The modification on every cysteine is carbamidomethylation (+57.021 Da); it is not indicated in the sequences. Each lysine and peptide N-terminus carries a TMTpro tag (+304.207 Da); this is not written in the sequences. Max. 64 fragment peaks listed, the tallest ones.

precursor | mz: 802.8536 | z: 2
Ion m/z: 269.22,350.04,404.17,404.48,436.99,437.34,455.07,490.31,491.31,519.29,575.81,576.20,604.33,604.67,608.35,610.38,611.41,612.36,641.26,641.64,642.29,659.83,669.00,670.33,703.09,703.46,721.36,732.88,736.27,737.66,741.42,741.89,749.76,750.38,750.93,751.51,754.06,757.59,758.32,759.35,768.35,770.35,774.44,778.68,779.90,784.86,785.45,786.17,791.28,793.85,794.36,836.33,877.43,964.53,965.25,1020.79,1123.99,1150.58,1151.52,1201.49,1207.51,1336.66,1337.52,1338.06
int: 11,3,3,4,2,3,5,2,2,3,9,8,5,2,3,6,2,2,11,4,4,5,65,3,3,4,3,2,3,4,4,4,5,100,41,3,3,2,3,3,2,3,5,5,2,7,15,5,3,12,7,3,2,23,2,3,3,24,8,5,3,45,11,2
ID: VDSDDQWGEYS
Assignment confidence: 99%
Mods: only the fixed ones | Elemental formula: C63[13C]7H98N14[15N]2O27 | Theoretical neutral mass: 1603.6963 Da | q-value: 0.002 | Source protein: Basigin (BSG, P35613) | Residues: 192-202 | Species: Homo sapiens | Measured neutral mass: 1603.693 Da | Order taken from the database: S3-D4, Y10-S11
Fragment assignments: 269.22 y2, 404.48 b1, 491.31 a2, 519.29 b2, 641.26 y5, 703.46 b4-H2O, 721.36 b4, 793.85 parent-H2O++, 836.33 b5, 964.53 b6, 1150.58 b7, 1151.52 b7 isotope, 1201.49 y10, 1207.51 b8, 1336.66 b9, 1337.52 b9 isotope

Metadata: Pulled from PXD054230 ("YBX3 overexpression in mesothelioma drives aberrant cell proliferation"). The sample was taken from Homo sapiens. The peptides come from proteins digested with trypsin. MS/MS on Orbitrap Fusion Lumos, fragmentation by CID. Fragment m/z values are accurate only to about 0.5.